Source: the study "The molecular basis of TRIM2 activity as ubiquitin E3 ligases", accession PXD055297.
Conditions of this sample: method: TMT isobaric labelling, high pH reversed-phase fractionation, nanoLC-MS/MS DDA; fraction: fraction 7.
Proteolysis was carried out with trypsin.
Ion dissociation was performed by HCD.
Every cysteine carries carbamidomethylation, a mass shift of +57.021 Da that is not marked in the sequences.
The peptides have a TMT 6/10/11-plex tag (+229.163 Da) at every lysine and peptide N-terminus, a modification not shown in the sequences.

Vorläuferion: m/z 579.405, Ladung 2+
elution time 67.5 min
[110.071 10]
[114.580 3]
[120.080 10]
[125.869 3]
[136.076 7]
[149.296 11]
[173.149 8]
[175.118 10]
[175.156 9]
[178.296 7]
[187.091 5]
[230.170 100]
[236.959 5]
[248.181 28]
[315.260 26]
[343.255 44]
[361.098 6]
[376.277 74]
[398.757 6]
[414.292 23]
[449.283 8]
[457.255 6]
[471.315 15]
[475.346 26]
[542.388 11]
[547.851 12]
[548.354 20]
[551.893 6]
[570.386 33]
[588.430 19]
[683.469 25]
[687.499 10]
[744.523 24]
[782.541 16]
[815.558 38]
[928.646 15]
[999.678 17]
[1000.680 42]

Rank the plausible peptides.
LAGVIVK
Estimated probability: 0.90
Also possible: LAGVLVK [0.10]
Mass alone cannot separate the I and L versions.

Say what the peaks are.
376.277: y1+ +K
475.346: y2+ +V
588.430: y3+ +I
687.499: y4+ +V
744.523: y5+ +G
815.558: y6+ +A
343.255: b1+ +L
414.292: b2+ +A
471.315: b3+ +G
570.386: b4+ +V
683.469: b5+ +I
782.541: b6+ +V
315.260: a1+
542.388: a4+
230.170: tag ion

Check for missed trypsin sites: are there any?
It has none.

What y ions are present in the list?
y1, y2, y3, y4, y5 and y6.